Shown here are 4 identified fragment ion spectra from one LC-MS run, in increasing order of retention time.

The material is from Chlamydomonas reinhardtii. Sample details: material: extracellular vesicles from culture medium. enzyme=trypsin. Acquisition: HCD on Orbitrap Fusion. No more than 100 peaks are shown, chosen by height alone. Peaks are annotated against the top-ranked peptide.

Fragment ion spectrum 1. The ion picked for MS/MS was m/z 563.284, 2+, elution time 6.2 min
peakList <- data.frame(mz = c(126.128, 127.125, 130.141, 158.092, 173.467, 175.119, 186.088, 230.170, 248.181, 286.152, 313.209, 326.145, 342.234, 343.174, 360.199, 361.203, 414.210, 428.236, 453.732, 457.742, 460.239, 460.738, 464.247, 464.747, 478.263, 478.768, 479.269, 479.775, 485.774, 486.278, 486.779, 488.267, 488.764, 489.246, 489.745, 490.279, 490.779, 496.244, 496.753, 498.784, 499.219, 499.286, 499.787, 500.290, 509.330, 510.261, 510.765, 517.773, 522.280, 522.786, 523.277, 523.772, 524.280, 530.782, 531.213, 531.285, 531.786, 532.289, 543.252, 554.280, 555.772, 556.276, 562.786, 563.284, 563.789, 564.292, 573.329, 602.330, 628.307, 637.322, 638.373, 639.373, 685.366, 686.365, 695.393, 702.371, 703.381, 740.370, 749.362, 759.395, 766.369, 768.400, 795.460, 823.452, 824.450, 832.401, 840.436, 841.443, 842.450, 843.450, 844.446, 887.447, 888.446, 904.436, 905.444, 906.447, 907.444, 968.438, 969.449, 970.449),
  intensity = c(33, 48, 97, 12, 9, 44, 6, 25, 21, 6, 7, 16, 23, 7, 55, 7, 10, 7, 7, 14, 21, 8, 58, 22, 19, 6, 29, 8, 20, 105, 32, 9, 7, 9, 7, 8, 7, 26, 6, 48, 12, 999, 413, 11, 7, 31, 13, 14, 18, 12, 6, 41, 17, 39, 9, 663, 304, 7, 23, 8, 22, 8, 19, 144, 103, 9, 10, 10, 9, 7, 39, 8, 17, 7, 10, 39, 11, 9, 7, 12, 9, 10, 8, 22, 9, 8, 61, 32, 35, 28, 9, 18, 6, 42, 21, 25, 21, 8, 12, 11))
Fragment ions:
y1 +R 175.12
y3 +GQ 360.20
y4 +E 489.25
y5 +L 602.33
y6 +M[+15.9949] 749.36
b3 +[+229.1629]-M[+15.9949]M[+15.9949]L 637.32
b4 +E 766.37
y1-NH3 158.09
y2-NH3 286.15
y3-NH3 343.17
y6-CH4SO 685.37
b3-CH4SO 573.33
b4-CH4SO 702.37
b5-CH4SO 759.40
b6-CH4SO 887.45
a2 496.24
precursor-CH4SO^2+ 531.29
precursor-H2O^2+ 554.28
precursor^2+ 563.28
tag ion 230.17
tag reporter 126.13
tag reporter 127.13
tag reporter 130.14
y3 iso1 361.20
precursor-CH4SO^2+ iso1 531.79
precursor-CH4SO^2+ iso2 532.29
precursor^2+ iso1 563.79
precursor^2+ iso2 564.29
y6-CH4SO iso1 686.37
b4-CH4SO iso1 703.38
b6-CH4SO iso1 888.45
Proposed peptides:
1) [+229.1629]-M[+15.9949]M[+15.9949]LEGQR 0.90
PTMs: a TMT 6/10/11-plex tag on the N-terminus, oxidation on M1 and oxidation on M2
Share of listed intensity explained: 40%
Bonds covered: 5 of 6
Neutral mass: 1124.553 Da

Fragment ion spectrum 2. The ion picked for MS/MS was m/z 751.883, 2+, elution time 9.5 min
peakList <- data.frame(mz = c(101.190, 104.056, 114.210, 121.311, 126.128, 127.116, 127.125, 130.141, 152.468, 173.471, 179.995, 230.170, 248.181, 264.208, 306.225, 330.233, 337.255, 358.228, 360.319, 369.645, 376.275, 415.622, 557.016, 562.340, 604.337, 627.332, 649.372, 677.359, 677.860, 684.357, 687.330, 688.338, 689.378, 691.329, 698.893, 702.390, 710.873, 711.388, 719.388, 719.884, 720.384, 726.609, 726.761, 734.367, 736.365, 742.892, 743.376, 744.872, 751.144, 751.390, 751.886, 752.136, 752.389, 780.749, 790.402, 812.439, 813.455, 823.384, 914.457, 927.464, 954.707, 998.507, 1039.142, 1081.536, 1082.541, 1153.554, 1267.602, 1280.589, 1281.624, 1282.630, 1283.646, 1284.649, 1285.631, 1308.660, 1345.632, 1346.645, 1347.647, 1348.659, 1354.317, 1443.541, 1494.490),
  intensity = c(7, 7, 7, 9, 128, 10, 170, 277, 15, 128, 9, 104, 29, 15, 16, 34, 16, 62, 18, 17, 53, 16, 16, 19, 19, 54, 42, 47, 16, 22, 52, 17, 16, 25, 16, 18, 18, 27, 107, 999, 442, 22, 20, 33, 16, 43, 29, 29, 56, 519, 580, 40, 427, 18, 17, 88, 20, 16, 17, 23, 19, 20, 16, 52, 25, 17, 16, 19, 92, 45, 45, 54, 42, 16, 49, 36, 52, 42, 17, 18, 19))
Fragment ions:
y1 +K[+229.1629] 376.28
y3 +GE 562.34
y4 +S 649.37
y5 +Y 812.44
y6 +D 927.46
y7 +A 998.51
b1 +[+229.1629]-Q 358.23
b4 +M[+15.9949]AD 691.33
y8-CH4SO 1081.54
b4-CH4SO 627.33
a1 330.23
precursor-CH4SO^2+ 719.88
precursor-NH3^2+ 743.38
precursor^2+ 751.89
tag ion 230.17
tag reporter 126.13
tag reporter 127.13
tag reporter 130.14
precursor-CH4SO^2+ iso1 720.38
precursor^2+ iso1 752.39
y8-CH4SO iso1 1082.54
Proposed peptides:
1) [+229.1629]-QM[+15.9949]ADYSGEK[+229.1629] 0.90
PTMs: a TMT 6/10/11-plex tag on the N-terminus, oxidation on M2 and a TMT 6/10/11-plex tag on K9
Share of listed intensity explained: 63%
Bonds covered: 7 of 8
Neutral mass: 1501.751 Da

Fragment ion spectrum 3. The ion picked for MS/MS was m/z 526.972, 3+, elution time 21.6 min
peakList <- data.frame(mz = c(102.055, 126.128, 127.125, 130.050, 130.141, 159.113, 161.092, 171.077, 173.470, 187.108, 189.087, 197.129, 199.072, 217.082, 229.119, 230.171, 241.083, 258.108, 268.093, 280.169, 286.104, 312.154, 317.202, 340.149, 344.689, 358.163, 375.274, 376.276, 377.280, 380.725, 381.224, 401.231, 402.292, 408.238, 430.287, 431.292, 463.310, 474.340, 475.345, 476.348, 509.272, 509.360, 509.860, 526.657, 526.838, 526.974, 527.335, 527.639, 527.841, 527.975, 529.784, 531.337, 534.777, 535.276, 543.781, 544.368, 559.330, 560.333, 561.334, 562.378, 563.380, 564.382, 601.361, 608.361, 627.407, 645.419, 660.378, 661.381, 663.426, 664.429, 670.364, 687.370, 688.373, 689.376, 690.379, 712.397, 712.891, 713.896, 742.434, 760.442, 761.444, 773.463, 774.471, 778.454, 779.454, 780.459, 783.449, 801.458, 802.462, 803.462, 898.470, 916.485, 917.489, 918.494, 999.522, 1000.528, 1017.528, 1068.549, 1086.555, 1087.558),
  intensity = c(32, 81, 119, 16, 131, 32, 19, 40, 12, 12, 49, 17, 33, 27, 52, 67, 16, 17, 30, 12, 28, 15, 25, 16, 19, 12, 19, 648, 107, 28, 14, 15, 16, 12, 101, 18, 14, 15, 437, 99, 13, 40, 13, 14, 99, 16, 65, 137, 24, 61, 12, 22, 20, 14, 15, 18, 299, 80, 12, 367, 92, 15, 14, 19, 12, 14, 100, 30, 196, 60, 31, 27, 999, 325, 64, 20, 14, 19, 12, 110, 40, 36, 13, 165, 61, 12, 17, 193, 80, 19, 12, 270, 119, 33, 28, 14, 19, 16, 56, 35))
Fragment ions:
y1 +K[+229.1629] 376.28
y2 +V 475.35
y3 +S 562.38
y4 +T 663.43
y5 +D 778.45
b1 +[+229.1629]-S 317.20
b2 +L 430.29
b3 +E 559.33
b4 +E 688.37
b5 +I 801.46
b6 +D 916.49
b7 +T 1017.53
y3-H2O 544.37
y4-H2O 645.42
y5-H2O 760.44
y5-H2O^2+ 380.73
b4-H2O 670.36
b5-H2O 783.45
b6-H2O 898.47
b7-H2O 999.52
b8-H2O 1086.56
a2 402.29
a3 531.34
a4 660.38
a5 773.46
precursor^3+ 526.97
internal SV-CO 159.11
internal TS-CO 161.09
internal TS-H2O 171.08
internal SV 187.11
internal TS 189.09
internal DT-H2O 199.07
internal DT 217.08
internal ID 229.12
internal EID-H2O 340.15
internal EID 358.16
imm. E 102.06
tag ion 230.17
tag reporter 126.13
tag reporter 127.13
tag reporter 130.14
y1 iso1 377.28
y5-H2O^2+ iso1 381.22
b2 iso1 431.29
y2 iso1 476.35
b3 iso1 560.33
b3 iso2 561.33
y3 iso1 563.38
y3 iso2 564.38
a4 iso1 661.38
y4 iso1 664.43
b4 iso1 689.38
b4 iso2 690.38
y5-H2O iso1 761.44
a5 iso1 774.47
y5 iso1 779.45
y5 iso2 780.46
b5 iso1 802.46
b5 iso2 803.46
b6 iso1 917.49
b6 iso2 918.49
b7-H2O iso1 1000.53
b8-H2O iso1 1087.56
Proposed peptides:
1) [+229.1629]-SLEEIDTSVK[+229.1629] 0.99
PTMs: a TMT 6/10/11-plex tag on the N-terminus and a TMT 6/10/11-plex tag on K10
Share of listed intensity explained: 87%
Bonds covered: 9 of 9
Neutral mass: 1577.894 Da

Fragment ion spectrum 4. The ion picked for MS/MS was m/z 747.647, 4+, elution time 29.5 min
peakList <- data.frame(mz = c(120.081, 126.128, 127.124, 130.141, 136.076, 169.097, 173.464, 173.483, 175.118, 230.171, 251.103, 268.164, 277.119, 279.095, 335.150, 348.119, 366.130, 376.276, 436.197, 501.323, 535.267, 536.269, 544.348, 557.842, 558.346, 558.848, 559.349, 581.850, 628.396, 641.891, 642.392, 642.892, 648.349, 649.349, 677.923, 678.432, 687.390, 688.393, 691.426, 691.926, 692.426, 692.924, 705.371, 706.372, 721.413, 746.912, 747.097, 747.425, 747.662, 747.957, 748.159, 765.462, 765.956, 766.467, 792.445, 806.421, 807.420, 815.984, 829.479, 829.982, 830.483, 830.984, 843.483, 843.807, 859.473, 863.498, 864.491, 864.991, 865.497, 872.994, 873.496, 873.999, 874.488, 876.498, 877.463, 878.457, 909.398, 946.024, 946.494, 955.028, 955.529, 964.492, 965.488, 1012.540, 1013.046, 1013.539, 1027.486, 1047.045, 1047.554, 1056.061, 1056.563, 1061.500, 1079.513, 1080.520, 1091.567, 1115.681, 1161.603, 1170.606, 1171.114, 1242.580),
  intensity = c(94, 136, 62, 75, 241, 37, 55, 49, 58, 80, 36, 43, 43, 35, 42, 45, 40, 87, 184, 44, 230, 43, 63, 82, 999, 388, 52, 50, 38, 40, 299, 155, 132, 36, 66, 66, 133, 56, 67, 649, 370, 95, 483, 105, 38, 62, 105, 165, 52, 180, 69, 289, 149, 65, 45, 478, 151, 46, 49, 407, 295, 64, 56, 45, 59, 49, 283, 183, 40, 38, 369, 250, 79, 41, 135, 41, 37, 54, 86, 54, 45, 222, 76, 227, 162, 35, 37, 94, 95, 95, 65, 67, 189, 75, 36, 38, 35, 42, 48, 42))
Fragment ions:
y1 +R 175.12
y2 +C[+57.0215] 335.15
y3 +T 436.20
y4 +V 535.27
y5 +L 648.35
y6 +G 705.37
y7 +T 806.42
y8 +A 877.46
y9 +S 964.49
y10 +D 1079.51
y11 +Y 1242.58
b3 +[+229.1629]-SLA 501.32
b5 +AD 687.39
b7 +AK[+229.1629] 1115.68
b7^2+ 558.35
b9^2+ +PA 642.39
b10^2+ +V 691.93
b11^2+ +F 765.46
b12^2+ +E 829.98
b13^2+ +S 873.50
b14^2+ +Y 955.03
b15^2+ +D 1012.54
b16^2+ +S 1056.06
b17^2+ +A 1091.57
b19^2+ +TG 1170.61
y10-H2O 1061.50
b13-H2O^2+ 864.49
b14-H2O^2+ 946.02
b16-H2O^2+ 1047.05
b19-H2O^2+ 1161.60
internal PA 169.10
internal SY 251.10
internal PAV 268.16
internal FE 277.12
internal YD 279.10
internal SYD-H2O 348.12
internal SYD 366.13
imm. F 120.08
imm. Y 136.08
tag ion 230.17
tag reporter 126.13
tag reporter 127.12
tag reporter 130.14
y4 iso1 536.27
b7^2+ iso1 558.85
b7^2+ iso2 559.35
b9^2+ iso1 642.89
y5 iso1 649.35
b5 iso1 688.39
b10^2+ iso1 692.43
b10^2+ iso2 692.92
y6 iso1 706.37
y7 iso1 807.42
b12^2+ iso1 830.48
b12^2+ iso2 830.98
b13-H2O^2+ iso1 864.99
b13-H2O^2+ iso2 865.50
b13^2+ iso1 874.00
b14^2+ iso1 955.53
y9 iso1 965.49
b15^2+ iso1 1013.05
b16-H2O^2+ iso1 1047.55
b16^2+ iso1 1056.56
y10 iso1 1080.52
b19^2+ iso1 1171.11
Proposed peptides:
1) [+229.1629]-SLAADAK[+229.1629]PAVFESYDSATGLVTC[+57.0215]R 0.99
PTMs: a TMT 6/10/11-plex tag on the N-terminus, a TMT 6/10/11-plex tag on K7 and carbamidomethylation on C23
Share of listed intensity explained: 82%
Bonds covered: 18 of 23
Neutral mass: 2986.559 Da